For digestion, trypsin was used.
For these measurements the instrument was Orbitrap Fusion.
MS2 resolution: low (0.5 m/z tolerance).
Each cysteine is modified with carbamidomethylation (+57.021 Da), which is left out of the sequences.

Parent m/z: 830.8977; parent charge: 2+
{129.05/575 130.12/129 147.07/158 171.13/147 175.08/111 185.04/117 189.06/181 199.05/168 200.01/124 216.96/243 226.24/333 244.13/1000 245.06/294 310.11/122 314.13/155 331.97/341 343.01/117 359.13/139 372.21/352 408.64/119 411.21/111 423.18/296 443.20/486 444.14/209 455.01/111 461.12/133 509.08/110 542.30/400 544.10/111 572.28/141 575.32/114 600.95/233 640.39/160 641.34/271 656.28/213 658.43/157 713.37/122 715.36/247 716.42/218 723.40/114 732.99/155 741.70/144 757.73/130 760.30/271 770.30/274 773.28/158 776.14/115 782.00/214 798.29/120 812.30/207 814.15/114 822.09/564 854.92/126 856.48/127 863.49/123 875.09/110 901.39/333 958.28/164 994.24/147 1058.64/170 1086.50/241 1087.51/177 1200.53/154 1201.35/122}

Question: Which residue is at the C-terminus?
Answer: The residue is lysine (K).

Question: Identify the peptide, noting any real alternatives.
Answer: DTDENGQMEVVAKPK [confident, 99%]

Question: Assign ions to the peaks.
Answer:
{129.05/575[y1-H2O] 130.12/129[?] 147.07/158[y1] 171.13/147[?] 175.08/111[?] 185.04/117[?] 189.06/181[a2] 199.05/168[b2-H2O] 200.01/124[?] 216.96/243[b2] 226.24/333[?] 244.13/1000[y2] 245.06/294[?] 310.11/122[?] 314.13/155[?] 331.97/341[b3] 343.01/117[?] 359.13/139[?] 372.21/352[y3] 408.64/119[?] 411.21/111[?] 423.18/296[?] 443.20/486[y4] 444.14/209[?] 455.01/111[?] 461.12/133[b4] 509.08/110[?] 542.30/400[y5] 544.10/111[?] 572.28/141[?] 575.32/114[?] 600.95/233[y11++] 640.39/160[?] 641.34/271[y6] 656.28/213[?] 658.43/157[?] 713.37/122[?] 715.36/247[?] 716.42/218[?] 723.40/114[?] 732.99/155[?] 741.70/144[?] 757.73/130[?] 760.30/271[b7] 770.30/274[y7] 773.28/158[y14++] 776.14/115[?] 782.00/214[?] 798.29/120[?] 812.30/207[?] 814.15/114[?] 822.09/564[precursor-H2O++] 854.92/126[?] 856.48/127[?] 863.49/123[?] 875.09/110[?] 901.39/333[y8] 958.28/164[?] 994.24/147[?] 1058.64/170[?] 1086.50/241[y10] 1087.51/177[y10 isotope] 1200.53/154[y11] 1201.35/122[?]}

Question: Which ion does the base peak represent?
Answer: That peak, m/z 244.13, is y2: the last 2 residues (PK), charge 1+.

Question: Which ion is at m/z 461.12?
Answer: That peak, m/z 461.12, is b4: the first 4 residues (DTDE), charge 1+.

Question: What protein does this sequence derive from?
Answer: Recombination repair protein 1 (Rrp1, P27864, Drosophila melanogaster), residues 86 to 100.